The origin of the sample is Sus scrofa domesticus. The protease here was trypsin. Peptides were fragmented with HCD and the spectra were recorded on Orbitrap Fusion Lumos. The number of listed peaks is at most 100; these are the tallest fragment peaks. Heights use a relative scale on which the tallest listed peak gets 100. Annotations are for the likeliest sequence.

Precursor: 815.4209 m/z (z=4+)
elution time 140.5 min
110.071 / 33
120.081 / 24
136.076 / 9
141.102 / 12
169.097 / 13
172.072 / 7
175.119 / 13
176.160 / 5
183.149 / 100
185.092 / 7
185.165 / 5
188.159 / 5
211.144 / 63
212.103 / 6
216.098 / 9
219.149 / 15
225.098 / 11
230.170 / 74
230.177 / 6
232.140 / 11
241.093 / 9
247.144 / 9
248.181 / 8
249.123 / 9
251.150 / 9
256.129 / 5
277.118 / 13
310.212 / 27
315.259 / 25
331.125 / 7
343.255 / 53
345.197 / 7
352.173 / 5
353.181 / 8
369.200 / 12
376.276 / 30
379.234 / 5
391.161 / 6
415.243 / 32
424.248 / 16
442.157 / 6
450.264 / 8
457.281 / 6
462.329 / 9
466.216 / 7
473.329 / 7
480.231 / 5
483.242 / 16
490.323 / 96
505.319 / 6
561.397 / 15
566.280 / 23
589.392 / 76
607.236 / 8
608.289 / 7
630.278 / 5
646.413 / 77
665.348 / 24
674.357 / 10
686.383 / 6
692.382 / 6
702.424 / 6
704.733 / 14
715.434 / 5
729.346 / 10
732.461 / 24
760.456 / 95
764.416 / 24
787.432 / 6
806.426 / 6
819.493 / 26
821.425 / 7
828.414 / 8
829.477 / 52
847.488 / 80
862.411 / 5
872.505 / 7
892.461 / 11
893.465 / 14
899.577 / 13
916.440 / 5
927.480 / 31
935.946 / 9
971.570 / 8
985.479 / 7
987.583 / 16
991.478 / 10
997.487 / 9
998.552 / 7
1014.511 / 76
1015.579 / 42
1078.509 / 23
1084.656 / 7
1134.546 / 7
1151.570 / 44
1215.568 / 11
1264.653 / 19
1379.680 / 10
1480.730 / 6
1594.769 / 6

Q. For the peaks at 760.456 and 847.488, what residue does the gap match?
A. Gap: 87.032 | Match: serine (S) | Residue mass: 87.032

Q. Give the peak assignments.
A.
175.119	y1 +R
232.140	y2 +G
369.200	y3 +H
483.242	y4 +N
630.278	y5 +M(ox)
729.346	y6 +V
828.414	y7 +V
991.478	y8 +Y
1078.509	y9 +S
1215.568	y10 +H
608.289	y10 2+
343.255	b1 +(tmt)-I
490.323	b2 +F
589.392	b3 +V
646.413	b4 +G
760.456	b5 +N
847.488	b6 +S
1015.579	b8 +PA
352.173	y3-NH3
466.216	y4-NH3
566.280	y5-CH4SO
665.348	y6-CH4SO
764.416	y7-CH4SO
927.480	y8-CH4SO
1014.511	y9-CH4SO
1151.570	y10-CH4SO
1264.653	y11-CH4SO
1379.680	y12-CH4SO
1480.730	y13-CH4SO
1594.769	y14-CH4SO
829.477	b6-H2O
998.552	b8-NH3
315.259	a1
462.329	a2
561.397	a3
732.461	a5
819.493	a6
987.583	a8
141.102	internal PA-CO
169.097	internal PA
172.072	internal GN
183.149	internal PI-CO
185.092	internal SP
211.144	internal PI
216.098	internal NT
219.149	internal FV-CO
225.098	internal HS
247.144	internal FV
249.123	internal FE-CO
251.150	internal LH
256.129	internal SPA
277.118	internal FE
310.212	internal PIV
331.125	internal NTD
353.181	internal SPAP
379.234	internal PAPI
391.161	internal FEN
457.281	internal PIVF
110.071	imm H
120.081	imm F
136.076	imm Y
230.170	tag ion

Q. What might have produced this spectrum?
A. (tmt)-IFVGNSPAPIVFENTDLHSYVVM(ox)NHGR
Reliability: 0.99

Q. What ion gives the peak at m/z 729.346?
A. m/z 729.346 is labelled y6, which refers to the last 6 residues (VMNHGR), charge 1+.

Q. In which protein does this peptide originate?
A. Nidogen-1 (NID1, F1RGY5), residues 439 to 465 (shared; other genes: 36).

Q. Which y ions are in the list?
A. y1, y2, y3, y4, y5, y6, y7, y8, y9 and y10.

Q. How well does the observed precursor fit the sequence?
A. The calculated m/z is 815.4196, so the error is +1.5 ppm.